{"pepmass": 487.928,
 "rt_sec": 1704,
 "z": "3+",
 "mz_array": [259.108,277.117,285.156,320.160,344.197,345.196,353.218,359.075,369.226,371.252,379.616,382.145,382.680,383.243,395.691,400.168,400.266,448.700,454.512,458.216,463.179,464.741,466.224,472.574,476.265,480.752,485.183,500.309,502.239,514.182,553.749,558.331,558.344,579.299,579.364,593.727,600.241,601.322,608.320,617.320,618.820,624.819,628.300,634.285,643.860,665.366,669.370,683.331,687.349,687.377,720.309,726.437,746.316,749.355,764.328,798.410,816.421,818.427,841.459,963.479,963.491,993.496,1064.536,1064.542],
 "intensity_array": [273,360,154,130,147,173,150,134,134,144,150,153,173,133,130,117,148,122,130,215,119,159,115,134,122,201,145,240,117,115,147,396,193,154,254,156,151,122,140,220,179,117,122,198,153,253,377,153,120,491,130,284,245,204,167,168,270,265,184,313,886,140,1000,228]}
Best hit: ANVLTFEEGTPKR
How sure: 0.99
Other contenders: -
PTMs: none
Calculated monoisotopic mass: 1460.7623 Da
Share of listed intensity explained: 33%
Backbone bonds with an ion: 7 of 12
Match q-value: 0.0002
Organism: Caulobacter vibrioides
Stretches of unproven order: A1-V3, G9-T10, P11-R13
Annotated peaks: 285.156 [b3] | 344.197 [y6^2+] | 383.243 [y3-17] | 400.266 [y3] | 463.179 [int FEEG] | 558.331 [y5] | 669.370 [y6-18] | 687.349 [y12-17^2+] | 687.377 [y6] | 798.410 [y7-18] | 816.421 [y7] | 963.491 [y8] | 1064.536 [y9]

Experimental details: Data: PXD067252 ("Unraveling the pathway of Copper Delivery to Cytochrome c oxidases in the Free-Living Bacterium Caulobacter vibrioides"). Taxonomy: Caulobacter vibrioides NA1000. enzyme=trypsin. The mass spectrometer was timsTOF Pro.